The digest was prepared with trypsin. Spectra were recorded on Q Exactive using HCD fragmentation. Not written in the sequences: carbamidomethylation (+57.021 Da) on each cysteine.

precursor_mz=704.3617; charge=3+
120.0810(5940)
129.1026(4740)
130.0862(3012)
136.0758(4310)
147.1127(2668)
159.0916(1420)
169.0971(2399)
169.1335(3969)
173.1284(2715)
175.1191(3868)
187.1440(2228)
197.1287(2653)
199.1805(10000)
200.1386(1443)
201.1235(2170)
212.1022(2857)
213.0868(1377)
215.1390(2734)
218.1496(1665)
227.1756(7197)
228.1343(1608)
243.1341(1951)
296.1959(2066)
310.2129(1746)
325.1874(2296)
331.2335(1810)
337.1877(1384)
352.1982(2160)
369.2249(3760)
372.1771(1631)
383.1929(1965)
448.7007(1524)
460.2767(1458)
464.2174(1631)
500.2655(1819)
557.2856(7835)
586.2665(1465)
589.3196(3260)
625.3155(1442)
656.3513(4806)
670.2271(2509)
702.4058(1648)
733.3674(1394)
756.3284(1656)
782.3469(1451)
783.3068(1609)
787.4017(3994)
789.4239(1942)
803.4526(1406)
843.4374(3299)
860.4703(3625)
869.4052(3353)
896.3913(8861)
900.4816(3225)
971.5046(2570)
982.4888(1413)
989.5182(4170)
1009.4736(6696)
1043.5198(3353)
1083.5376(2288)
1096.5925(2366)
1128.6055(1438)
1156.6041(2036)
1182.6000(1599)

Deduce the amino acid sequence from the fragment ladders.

Taking the precursor at m/z 704.3617 with its charge of 3+, we get a neutral mass of 2110.063 Da.

The y series is read from the C-terminus and starts from water plus a proton (19.018):
y1 147.1127: +128.0949 = K
y2 218.1496: +71.0369 = A
y3 331.2335: +113.0839 = L/I
y4 460.2767: +129.0432 = E
y5 589.3196: +129.0429 = E
y6 702.4058: +113.0862 = L/I
y7 803.4526: +101.0468 = T
y8 860.4703: +57.0177 = G
y9 989.5182: +129.0479 = E
What remains between the final y ion and the whole peptide (MH+)? 1121.55 = a gap that this step does not resolve

b series | from N-terminus | start H+ (1.007):
b2 227.1756: +226.1683 = possibly L/I + L/I
b 782.3469: +555.1713 = a gap that this step does not resolve
b 896.3913: +114.0444 = N
b 1009.4736: +113.0823 = L/I

Given the precursor mass, the b ion at 1009.4736 and the y ion at 989.5182 break bonds that are 113.09 apart: L/I

Together the steps give [226.1683 Da][555.1713 Da]NLLEGTLEELAK, with each open stretch written as its mass. Each L may be isoleucine.

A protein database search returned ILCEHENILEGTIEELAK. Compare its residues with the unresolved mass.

226.1683 = IL (calculated 226.168)
555.1713 = C[Carbamidomethyl]EHE (calculated 555.175)
Peptide mass: 2110.062 Da (calculated).

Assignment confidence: near certain, 99%
What each peak is: {"y(1)-H2O": 129.1026, "y(1)-NH3": 130.0862, "y(1)": 147.1127, "internal TI-CO": 187.1440, "internal TI-H2O": 197.1287, "a(2)": 199.1805, "y(2)-H2O": 200.1386, "y(2)-NH3": 201.1235, "internal TI": 215.1390, "y(2)": 218.1496, "b(2)": 227.1756, "internal NI": 228.1343, "internal LE": 243.1341, "y(3)": 331.2335, "internal IEE": 372.1771, "b(7)(2+)": 448.7007, "y(4)": 460.2767, "y(5)": 589.3196, "y(6)": 702.4058, "b(6)": 782.3469, "y(7)": 803.4526, "y(8)-NH3": 843.4374, "y(8)": 860.4703, "b(7)": 896.3913, "y(9)-H2O": 971.5046, "y(9)": 989.5182, "b(8)": 1009.4736}